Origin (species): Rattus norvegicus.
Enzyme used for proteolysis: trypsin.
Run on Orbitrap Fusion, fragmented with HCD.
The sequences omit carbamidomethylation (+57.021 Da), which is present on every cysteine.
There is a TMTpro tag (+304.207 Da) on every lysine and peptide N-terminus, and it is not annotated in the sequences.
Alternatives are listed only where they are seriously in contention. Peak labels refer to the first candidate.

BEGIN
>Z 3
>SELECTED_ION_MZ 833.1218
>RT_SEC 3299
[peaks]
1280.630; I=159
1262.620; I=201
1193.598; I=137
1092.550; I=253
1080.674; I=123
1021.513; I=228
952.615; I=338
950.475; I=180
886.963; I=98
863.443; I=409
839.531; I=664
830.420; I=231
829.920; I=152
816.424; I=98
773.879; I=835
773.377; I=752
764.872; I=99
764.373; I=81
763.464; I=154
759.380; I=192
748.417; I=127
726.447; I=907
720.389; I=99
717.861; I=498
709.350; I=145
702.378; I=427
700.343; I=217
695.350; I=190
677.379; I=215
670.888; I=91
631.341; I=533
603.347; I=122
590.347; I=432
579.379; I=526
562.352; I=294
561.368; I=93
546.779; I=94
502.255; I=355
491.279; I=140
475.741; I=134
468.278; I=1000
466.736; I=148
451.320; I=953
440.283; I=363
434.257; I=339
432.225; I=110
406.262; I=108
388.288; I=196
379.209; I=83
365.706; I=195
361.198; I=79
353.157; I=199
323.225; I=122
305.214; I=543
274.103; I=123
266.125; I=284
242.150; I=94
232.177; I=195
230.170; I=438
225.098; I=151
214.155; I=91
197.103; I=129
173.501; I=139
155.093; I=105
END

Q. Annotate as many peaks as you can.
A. y1 451.320, y2 579.379, y3 726.447, y4 839.531, y5 952.615, y6 1080.674, b1 434.257, b2 491.279, b3 590.347, b4 677.379, b5 748.417, b6 863.443, b7 950.475, b8 1021.513, b9 1092.550, b10 1193.598, b11 1280.630, b12++ 709.350, b13++ 773.377, b14++ 829.920, y2-H2O 561.368, b11-H2O 1262.620, b12-H2O++ 700.343, b13-H2O++ 764.373, a1 406.262, a3 562.352, int(SH-CO) 197.103, int(QI-CO) 214.155, int(SH) 225.098, int(QI) 242.150, int(HQ) 266.125, int(SAD) 274.103, int(SHQ) 353.157, int(HQI) 379.209, cleaved tag 305.214, b13-H2O++ 13C 764.872, b13++ 13C 773.879, b14++ 13C 830.420

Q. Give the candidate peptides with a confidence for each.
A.
  EGVSADSAATSHQIIFQK - 0.99